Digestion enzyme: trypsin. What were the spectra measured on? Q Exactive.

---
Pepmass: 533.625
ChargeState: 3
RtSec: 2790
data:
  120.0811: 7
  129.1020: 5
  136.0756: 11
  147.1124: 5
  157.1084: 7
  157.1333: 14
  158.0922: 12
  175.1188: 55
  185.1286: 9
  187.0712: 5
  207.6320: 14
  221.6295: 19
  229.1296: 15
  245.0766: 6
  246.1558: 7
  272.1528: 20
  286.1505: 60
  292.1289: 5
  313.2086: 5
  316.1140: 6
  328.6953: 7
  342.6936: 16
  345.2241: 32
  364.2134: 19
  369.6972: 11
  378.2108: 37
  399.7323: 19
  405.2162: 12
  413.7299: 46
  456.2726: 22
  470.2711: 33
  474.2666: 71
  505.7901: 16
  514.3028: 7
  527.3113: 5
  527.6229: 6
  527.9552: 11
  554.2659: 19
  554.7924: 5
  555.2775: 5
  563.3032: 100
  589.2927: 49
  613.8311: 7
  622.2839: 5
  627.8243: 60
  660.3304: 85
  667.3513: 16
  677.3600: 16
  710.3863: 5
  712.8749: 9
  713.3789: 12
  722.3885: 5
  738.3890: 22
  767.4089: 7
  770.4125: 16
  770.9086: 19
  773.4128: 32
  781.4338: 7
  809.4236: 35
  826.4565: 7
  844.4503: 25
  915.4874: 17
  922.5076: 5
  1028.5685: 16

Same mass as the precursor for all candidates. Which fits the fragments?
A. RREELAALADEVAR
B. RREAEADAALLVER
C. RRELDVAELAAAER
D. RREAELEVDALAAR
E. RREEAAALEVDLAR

Answer: A
Matched b and y ions stand at 24 for A, 6 for B, 5 for C, 9 for D and 12 for E.

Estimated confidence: 99%
Labelled peaks:
563.3032	b10++
660.3304	y6
474.2666	y4
627.8243	b11++
286.1505	b4++
175.1188	y1
589.2927	y5
413.7299	b7++
378.2108	b6++
809.4236	b7-NH3
470.2711	b8++
345.2241	y3
773.4128	y7
844.4503	y8
738.3890	b6-NH3
554.2659	b4-NH3
221.6295	b3++
915.4874	y9
505.7901	b9++
667.3513	b5-NH3
342.6936	b5++
1028.5685	y10
677.3600	b12++
229.1296	y2-NH3
157.1333	LA-CO internal
405.2162	b7-NH3++
158.0922	y1-NH3
713.3789	b13++ isotope
527.9552	p-H2O+++ isotope
369.6972	b6-NH3++
185.1286	LA internal
712.8749	b13++
826.4565	b7
157.1084	b2++
246.1558	y2
527.6229	p-H2O+++
316.1140	ADE internal
245.0766	DE internal
554.7924	b10-NH3++
555.2775	b4-NH3 isotope
313.2086	b2
922.5076	b8-NH3
187.0712	AD internal